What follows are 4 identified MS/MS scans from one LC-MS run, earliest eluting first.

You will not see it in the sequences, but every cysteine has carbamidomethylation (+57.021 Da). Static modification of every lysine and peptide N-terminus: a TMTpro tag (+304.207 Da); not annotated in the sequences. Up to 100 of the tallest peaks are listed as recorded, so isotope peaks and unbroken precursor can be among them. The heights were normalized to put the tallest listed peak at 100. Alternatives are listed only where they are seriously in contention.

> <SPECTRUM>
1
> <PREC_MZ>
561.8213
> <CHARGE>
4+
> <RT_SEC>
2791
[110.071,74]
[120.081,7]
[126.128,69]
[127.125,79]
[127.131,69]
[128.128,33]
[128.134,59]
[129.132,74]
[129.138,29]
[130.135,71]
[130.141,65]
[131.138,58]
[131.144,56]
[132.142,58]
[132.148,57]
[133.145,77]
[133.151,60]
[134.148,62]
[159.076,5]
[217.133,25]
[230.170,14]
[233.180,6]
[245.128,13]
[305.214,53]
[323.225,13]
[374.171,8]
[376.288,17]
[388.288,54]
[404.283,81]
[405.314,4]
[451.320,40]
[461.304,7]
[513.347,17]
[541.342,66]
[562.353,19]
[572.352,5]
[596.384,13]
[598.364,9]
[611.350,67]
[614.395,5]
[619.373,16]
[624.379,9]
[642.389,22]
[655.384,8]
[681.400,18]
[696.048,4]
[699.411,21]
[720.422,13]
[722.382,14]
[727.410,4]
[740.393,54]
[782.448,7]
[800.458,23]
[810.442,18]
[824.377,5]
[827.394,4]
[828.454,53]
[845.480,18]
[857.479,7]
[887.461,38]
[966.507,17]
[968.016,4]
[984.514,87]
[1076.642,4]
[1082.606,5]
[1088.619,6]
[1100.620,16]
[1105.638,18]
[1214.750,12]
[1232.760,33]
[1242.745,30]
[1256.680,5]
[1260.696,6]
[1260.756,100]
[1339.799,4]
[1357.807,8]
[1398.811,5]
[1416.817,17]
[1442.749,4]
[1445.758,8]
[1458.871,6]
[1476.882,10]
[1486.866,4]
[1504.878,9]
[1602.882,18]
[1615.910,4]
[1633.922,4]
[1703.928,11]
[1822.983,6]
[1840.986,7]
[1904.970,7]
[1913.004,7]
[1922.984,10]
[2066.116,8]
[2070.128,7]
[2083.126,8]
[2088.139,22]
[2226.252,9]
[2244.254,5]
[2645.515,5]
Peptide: VHTGEKPFECK - firm
Peak labels: y1 (451.320), y2 (611.350), y3 (740.393), y4 (887.461), y5 (984.514), y6 (1416.817), y8 (1602.882), y9 (1703.928), y10 (1840.986), b1 (404.283), b2 (541.342), b3 (642.389), b4 (699.411), b5 (828.454), b6 (1260.756), b7 (1357.807), b8 (1504.878), b9 (1633.922), y3-H2O (722.382), y5-H2O (966.507), y6-H2O (1398.811), y10-H2O (1822.983), b3-H2O (624.379), b4-H2O (681.400), b5-H2O (810.442), b6-H2O (1242.745), b7-H2O (1339.799), b8-H2O (1486.866), b9-H2O (1615.910), a1 (376.288), a2 (513.347), a3 (614.395), a5 (800.458), a6 (1232.760), a8 (1476.882), p (2244.254), int TG (159.076), int PF-CO (217.133), int PF (245.128), int PFE (374.171), int EK (562.353), int GEK (619.373), int TGEK (720.422), H immonium (110.071), F immonium (120.081), intact tag (305.214), reporter ion (126.128), reporter ion (127.125), reporter ion (127.131), reporter ion (128.128), reporter ion (128.134), reporter ion (129.132), reporter ion (129.138), reporter ion (130.135), reporter ion (130.141), reporter ion (131.138), reporter ion (131.144), reporter ion (132.142), reporter ion (132.148), reporter ion (133.145), reporter ion (133.151), reporter ion (134.148)

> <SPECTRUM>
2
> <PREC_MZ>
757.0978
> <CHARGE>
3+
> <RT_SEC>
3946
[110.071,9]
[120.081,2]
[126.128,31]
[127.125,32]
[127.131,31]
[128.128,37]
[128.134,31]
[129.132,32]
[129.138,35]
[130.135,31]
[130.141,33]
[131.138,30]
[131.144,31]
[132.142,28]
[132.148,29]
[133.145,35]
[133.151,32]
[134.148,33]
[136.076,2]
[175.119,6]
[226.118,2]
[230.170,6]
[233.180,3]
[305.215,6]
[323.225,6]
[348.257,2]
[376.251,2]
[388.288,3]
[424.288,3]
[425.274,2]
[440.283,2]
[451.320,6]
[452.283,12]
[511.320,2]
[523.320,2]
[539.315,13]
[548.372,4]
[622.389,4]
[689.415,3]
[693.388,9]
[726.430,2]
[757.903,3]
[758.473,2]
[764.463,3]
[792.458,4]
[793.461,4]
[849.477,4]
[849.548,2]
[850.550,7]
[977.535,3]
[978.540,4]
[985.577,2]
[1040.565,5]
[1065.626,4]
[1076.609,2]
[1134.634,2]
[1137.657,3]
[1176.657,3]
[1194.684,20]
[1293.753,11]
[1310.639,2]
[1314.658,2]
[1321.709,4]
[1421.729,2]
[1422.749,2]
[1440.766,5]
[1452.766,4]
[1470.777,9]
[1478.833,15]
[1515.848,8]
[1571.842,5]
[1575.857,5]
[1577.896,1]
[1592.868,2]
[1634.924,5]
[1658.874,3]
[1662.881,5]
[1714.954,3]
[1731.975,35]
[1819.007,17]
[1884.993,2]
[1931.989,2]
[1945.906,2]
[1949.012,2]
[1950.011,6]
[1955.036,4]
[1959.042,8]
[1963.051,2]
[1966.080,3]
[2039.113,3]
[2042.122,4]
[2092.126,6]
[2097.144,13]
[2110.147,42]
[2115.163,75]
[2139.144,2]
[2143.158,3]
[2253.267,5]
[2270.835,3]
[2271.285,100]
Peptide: FSPGVGQVGATDEIKR - good
Peak labels: y1 (175.119), y4 (849.548), y4^2 (425.274), y6 (1065.626), b1 (452.283), b2 (539.315), b4 (693.388), b5 (792.458), b6 (849.477), b7 (977.535), b8 (1076.609), b14 (1662.881), y8-NH3 (1176.657), a1 (424.288), a2 (511.320), a5 (764.463), F immonium (120.081), intact tag (305.215), reporter ion (126.128), reporter ion (127.125), reporter ion (127.131), reporter ion (128.128), reporter ion (128.134), reporter ion (129.132), reporter ion (129.138), reporter ion (130.135), reporter ion (130.141), reporter ion (131.138), reporter ion (131.144), reporter ion (132.142), reporter ion (132.148), reporter ion (133.145), reporter ion (133.151), reporter ion (134.148)

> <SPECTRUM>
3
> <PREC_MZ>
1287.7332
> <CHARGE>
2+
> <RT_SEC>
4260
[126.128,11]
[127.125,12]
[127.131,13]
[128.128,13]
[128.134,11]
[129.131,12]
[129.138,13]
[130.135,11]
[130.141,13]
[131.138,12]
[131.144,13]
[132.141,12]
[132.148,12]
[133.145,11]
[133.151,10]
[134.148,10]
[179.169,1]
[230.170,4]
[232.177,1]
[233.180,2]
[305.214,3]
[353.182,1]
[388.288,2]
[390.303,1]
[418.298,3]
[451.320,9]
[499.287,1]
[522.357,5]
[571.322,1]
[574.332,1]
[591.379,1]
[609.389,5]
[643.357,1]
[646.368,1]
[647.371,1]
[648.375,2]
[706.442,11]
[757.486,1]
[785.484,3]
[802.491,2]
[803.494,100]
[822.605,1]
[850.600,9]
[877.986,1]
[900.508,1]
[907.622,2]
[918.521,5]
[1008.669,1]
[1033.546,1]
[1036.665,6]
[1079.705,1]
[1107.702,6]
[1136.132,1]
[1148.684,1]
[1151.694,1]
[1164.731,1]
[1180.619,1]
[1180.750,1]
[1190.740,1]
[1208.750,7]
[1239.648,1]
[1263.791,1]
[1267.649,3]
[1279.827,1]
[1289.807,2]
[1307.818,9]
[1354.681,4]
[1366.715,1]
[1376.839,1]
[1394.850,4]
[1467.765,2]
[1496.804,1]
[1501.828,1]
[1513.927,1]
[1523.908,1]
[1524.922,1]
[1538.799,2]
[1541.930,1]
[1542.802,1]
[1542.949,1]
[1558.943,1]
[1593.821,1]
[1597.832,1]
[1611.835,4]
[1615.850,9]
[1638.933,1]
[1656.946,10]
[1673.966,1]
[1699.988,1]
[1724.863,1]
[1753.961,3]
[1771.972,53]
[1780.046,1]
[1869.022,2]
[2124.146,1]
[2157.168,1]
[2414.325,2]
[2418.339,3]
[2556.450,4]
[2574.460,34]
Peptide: LKGEATVSFDDPPSAK - firm
Peak labels: y1 (451.320), y2 (522.357), y3 (609.389), y4 (706.442), y5 (803.494), y6 (918.521), y7 (1033.546), y8 (1180.619), y9 (1267.649), y10 (1366.715), y11 (1467.765), y12 (1538.799), y14 (1724.863), y15 (2157.168), b1 (418.298), b2 (850.600), b3 (907.622), b4 (1036.665), b5 (1107.702), b6 (1208.750), b7 (1307.818), b8 (1394.850), b9 (1541.930), b10 (1656.946), b11 (1771.972), b12 (1869.022), b15 (2124.146), y3-H2O (591.379), y5-H2O (785.484), y6-H2O (900.508), b6-H2O (1190.740), b7-H2O (1289.807), b8-H2O (1376.839), b9-H2O (1523.908), b10-H2O (1638.933), b11-H2O (1753.961), a1 (390.303), a2 (822.605), a4 (1008.669), a5 (1079.705), a6 (1180.750), a7 (1279.827), a9 (1513.927), p (2574.460), int PPSA (353.182), intact tag (305.214), reporter ion (126.128), reporter ion (127.125), reporter ion (127.131), reporter ion (128.128), reporter ion (128.134), reporter ion (129.131), reporter ion (129.138), reporter ion (130.135), reporter ion (130.141), reporter ion (131.138), reporter ion (131.144), reporter ion (132.141), reporter ion (132.148), reporter ion (133.145), reporter ion (133.151), reporter ion (134.148), b9-H2O 13C (1524.922)

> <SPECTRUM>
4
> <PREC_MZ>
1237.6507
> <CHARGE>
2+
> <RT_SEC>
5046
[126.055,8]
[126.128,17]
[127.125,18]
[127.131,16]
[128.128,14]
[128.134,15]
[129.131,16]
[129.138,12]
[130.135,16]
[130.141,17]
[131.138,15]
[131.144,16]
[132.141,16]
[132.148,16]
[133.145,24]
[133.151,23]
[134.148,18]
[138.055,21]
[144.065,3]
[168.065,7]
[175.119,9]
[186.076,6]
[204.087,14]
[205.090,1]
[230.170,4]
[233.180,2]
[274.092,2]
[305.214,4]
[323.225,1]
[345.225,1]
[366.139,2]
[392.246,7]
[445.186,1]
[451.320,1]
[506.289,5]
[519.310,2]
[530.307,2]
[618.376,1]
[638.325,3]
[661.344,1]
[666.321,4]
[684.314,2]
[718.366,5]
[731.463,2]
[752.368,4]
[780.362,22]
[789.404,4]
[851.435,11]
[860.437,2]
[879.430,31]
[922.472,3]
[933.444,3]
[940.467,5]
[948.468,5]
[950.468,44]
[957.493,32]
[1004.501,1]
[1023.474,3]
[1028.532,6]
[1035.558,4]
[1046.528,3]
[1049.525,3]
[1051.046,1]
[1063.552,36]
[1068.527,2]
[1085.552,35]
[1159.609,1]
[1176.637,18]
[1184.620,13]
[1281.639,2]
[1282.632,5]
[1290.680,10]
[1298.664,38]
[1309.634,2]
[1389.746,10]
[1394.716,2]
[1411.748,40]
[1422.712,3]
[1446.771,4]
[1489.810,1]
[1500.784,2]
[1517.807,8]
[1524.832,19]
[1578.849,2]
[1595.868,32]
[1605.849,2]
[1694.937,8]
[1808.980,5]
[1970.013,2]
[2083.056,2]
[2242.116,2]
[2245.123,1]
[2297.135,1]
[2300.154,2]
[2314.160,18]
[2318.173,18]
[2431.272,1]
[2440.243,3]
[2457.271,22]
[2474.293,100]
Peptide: SNCNVAIINVGAPAAGMNAAVR - firm
Peak labels: y1 (175.119), y3 (345.225), y5 (530.307), y6 (661.344), y7 (718.366), y8 (789.404), y9 (860.437), y10 (957.493), y11 (1028.532), y12 (1085.552), y13 (1184.620), y14 (1298.664), y15 (1411.748), y16 (1524.832), y17 (1595.868), y18 (1694.937), y19 (1808.980), y21 (2083.056), b1 (392.246), b2 (506.289), b3 (666.321), b4 (780.362), b5 (879.430), b6 (950.468), b7 (1063.552), b8 (1176.637), b9 (1290.680), b10 (1389.746), b11 (1446.771), b12 (1517.807), y10-NH3 (940.467), y12-NH3 (1068.527), y14-NH3 (1281.639), y15-NH3 (1394.716), y17-NH3 (1578.849), b6-NH3 (933.444), b7-NH3 (1046.528), b8-NH3 (1159.609), b12-NH3 (1500.784), a3 (638.325), a4 (752.368), a5 (851.435), a6 (922.472), a7 (1035.558), a12 (1489.810), p (2474.293), int CNVA (445.186), intact tag (305.214), reporter ion (126.128), reporter ion (127.125), reporter ion (127.131), reporter ion (128.128), reporter ion (128.134), reporter ion (129.131), reporter ion (129.138), reporter ion (130.135), reporter ion (130.141), reporter ion (131.138), reporter ion (131.144), reporter ion (132.141), reporter ion (132.148), reporter ion (133.145), reporter ion (133.151), reporter ion (134.148)

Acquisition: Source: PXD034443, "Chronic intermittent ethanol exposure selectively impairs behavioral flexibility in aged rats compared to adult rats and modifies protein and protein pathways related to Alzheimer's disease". The sample was prepared from Rattus norvegicus. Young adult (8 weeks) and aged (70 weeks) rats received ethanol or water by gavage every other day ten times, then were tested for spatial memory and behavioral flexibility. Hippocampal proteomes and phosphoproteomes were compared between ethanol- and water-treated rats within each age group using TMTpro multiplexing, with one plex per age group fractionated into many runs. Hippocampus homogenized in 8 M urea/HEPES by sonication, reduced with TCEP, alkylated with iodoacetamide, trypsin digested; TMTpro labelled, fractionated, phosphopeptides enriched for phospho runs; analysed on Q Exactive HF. Experimental condition: material: hippocampus; time: young adult (8 weeks old at start); tmt mix: ethanol gavage and water gavage rats; fraction: 7. For digestion, trypsin was used. Instrument | Q Exactive HF.